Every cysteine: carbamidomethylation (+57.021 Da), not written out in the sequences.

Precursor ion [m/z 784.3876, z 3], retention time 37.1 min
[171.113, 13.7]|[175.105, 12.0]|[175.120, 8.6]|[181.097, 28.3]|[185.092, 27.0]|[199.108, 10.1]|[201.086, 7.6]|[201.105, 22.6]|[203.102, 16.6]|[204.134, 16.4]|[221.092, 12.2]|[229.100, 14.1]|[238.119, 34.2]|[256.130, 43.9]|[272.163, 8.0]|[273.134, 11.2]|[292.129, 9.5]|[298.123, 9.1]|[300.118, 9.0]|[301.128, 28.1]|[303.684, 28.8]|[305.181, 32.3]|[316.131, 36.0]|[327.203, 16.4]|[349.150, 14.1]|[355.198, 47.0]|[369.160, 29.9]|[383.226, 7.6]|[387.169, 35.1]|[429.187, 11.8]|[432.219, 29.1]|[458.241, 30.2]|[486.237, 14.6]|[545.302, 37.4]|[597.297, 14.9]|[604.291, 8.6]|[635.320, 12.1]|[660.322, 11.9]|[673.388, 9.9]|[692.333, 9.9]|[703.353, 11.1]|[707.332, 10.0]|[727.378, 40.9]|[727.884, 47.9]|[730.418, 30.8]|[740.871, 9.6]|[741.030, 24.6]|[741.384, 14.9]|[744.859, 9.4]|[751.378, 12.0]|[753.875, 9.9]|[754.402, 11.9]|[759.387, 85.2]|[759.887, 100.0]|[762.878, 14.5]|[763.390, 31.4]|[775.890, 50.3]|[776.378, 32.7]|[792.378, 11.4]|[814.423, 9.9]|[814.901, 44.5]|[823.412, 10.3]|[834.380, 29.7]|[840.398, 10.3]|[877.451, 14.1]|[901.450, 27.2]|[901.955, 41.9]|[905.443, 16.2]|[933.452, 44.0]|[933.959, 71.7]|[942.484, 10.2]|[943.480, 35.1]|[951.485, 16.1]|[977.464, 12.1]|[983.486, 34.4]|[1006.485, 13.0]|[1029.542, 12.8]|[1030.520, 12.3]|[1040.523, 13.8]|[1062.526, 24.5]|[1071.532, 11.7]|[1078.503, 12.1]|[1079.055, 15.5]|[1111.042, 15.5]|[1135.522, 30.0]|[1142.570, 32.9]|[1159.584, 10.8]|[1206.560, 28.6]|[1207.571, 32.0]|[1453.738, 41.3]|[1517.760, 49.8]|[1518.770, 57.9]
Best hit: MPSAVGYQPTLAEEM[Oxidation]GKLQER
Estimated confidence: confident, 99%
Competing matches: none close
PTMs: oxidation on M15 | Chemical formula: C100H163N27O34S2 | Calculated mass: 2350.1297 Da | Precursor mass error: +4.8 ppm | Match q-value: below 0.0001
Fragment matches:
759.89 → y13²⁺ M+1
759.39 → y13²⁺
933.96 → y16²⁺ M+1
1518.77 → y13 M+1
1517.76 → y13
727.88 → y13-CH4SO²⁺ M+1
355.20 → internal PSAV
814.90 → y14-NH3²⁺
933.45 → y16²⁺
256.13 → internal PSA
901.96 → y16-CH4SO²⁺ M+1
727.38 → y13-CH4SO²⁺
545.30 → y4
316.13 → b3
387.17 → b4
238.12 → internal PSA-H2O
1142.57 → y10-CH4SO
1207.57 → y10 M+1
730.42 → y6
458.24 → a5
1135.52 → y9
369.16 → b4-H2O
834.38 → b8
432.22 → y3
1206.56 → y10
901.45 → y16-CH4SO²⁺
201.11 → a2
486.24 → b5
229.10 → b2
349.15 → internal GYQ
877.45 → y7
1006.49 → y8
1071.53 → y9-CH4SO
823.41 → y14²⁺
673.39 → y5
298.12 → b3-H2O
175.12 → y1
383.23 → internal PTLA

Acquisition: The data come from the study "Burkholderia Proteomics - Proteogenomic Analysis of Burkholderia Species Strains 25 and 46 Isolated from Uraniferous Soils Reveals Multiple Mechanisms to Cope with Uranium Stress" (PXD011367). Species sampled: Burkholderia sp. H5.7(2011). Recorded for this sample: strain: SRS-46; genome: SAMN08567954; material: cells; treatment: uranyl nitrate; dose: 1000 µM uranium; time: 1 day; medium: 4 M medium with 0.04% yeast extract. The protease used was trypsin. Tandem mass spectra were obtained on Q Exactive.